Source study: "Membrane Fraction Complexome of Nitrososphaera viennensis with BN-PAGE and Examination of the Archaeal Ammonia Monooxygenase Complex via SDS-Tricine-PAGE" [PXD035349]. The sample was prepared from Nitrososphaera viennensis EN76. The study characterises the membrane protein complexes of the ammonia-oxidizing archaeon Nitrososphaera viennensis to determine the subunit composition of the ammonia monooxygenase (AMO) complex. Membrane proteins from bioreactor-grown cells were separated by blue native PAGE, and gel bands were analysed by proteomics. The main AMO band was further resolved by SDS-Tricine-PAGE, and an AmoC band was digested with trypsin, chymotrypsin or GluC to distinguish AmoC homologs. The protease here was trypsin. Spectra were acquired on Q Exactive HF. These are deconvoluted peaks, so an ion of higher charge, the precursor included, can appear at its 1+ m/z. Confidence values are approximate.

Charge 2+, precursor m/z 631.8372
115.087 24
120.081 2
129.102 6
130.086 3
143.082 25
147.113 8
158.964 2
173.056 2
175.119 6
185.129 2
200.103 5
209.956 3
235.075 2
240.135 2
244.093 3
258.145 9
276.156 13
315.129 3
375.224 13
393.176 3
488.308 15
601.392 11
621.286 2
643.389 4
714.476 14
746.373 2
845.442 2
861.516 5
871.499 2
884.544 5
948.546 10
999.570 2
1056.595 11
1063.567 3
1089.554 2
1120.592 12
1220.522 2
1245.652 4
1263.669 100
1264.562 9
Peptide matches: {"AAGDSM[+15.9949]LLLVEK": "99%"}
Mods: oxidation on M6 | Chemical formula: C54H95N13O19S | Monoisotopic mass: 1261.6588 Da | Cleavages seen: 10 of 11 | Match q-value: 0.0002 | From protein: Uncharacterized protein (NVIE_006430, A0A060HNT0) | Location: 243-254 | Protein's organism: Nitrososphaera viennensis | Measured neutral mass: 1261.660 Da | Residues the ladder does not order: none
Labelled peaks: a_2 = 115.087, y_1-H2O = 129.102, y_1-NH3 = 130.086, b_2 = 143.082, y_1 = 147.113, int. GD = 173.056, b_3 = 200.103, int. SM[+15.9949] = 235.075, int. AGD = 244.093, y_2-H2O = 258.145, y_2 = 276.156, b_4 = 315.129, y_3 = 375.224, y_4 = 488.308, y_5 = 601.392, y_6 = 714.476, y_7 = 861.516, y_8-CH4SO = 884.544, y_8 = 948.546, y_9-CH4SO = 999.570, y_10-CH4SO = 1056.595, y_9 = 1063.567, y_10 = 1120.592